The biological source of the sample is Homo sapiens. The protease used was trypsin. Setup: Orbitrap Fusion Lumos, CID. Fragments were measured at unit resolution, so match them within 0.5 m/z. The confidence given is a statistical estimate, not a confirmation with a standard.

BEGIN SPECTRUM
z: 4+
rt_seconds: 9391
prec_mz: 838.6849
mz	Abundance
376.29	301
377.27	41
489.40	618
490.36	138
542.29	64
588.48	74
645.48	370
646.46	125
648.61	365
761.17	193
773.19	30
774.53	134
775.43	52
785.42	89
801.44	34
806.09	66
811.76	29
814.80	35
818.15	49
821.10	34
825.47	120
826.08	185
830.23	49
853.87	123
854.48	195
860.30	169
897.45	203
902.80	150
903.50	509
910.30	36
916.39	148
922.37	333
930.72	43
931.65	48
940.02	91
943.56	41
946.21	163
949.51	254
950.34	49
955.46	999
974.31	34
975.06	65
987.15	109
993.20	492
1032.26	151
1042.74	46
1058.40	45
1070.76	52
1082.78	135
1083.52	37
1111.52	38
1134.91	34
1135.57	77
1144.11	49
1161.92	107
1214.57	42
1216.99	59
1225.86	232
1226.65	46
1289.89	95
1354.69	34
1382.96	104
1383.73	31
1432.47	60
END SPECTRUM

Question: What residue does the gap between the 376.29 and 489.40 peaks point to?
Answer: Observed 113.11, residue mass 113.08, matched to leucine or isoleucine (L/I).

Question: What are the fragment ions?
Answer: 376.29 -> y1 | 377.27 -> y1 isotope | 489.40 -> y2 | 490.36 -> y2 isotope | 542.29 -> b7^2+ | 588.48 -> y3 | 645.48 -> y4 | 646.46 -> y4 isotope | 648.61 -> b9^2+ | 761.17 -> b11^2+ | 774.53 -> y5 | 775.43 -> y5 isotope | 825.47 -> b12^2+ | 853.87 -> b13^2+ | 902.80 -> b14^2+ | 916.39 -> y16^2+ | 1032.26 -> b17^2+ | 1082.78 -> b18^2+ | 1083.52 -> b7 | 1161.92 -> b20^2+ | 1225.86 -> b21^2+ | 1289.89 -> b22^2+ or y10 | 1382.96 -> b24^2+ | 1432.47 -> b25^2+

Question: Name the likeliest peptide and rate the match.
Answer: (tmt)-VLEFDHLPDPQEGPGSDTGTQQEGVLK(tmt)
How sure: high, 99%
Close rivals: n/a

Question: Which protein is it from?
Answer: Protein phosphatase Slingshot homolog 2 (SSH2, Q76I76), residues 959 to 985.

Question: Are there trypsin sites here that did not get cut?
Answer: Count: 0.

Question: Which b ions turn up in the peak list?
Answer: b7, b9, b11, b12, b13, b14, b17, b18, b20, b21, b24 and b25.